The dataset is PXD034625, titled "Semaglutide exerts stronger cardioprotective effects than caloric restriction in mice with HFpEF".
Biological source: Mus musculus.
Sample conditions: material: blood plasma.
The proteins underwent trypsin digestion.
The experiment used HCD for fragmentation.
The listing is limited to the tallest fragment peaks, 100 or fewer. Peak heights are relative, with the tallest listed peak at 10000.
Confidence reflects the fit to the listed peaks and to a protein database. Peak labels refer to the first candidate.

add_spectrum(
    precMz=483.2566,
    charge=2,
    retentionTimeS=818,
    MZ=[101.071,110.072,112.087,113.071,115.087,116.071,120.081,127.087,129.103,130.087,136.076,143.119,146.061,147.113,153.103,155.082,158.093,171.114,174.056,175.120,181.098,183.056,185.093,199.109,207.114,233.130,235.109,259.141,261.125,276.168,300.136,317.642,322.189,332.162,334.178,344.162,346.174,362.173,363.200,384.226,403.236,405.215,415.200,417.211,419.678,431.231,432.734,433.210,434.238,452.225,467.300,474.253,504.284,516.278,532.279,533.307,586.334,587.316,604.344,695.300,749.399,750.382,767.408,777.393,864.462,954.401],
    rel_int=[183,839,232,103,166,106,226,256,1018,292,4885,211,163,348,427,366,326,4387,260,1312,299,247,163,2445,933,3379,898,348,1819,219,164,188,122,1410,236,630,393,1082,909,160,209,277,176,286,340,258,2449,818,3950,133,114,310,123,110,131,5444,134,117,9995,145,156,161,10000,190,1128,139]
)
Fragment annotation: none made
Leading candidate: no reliable match
Precursor neutral mass: 964.499 Da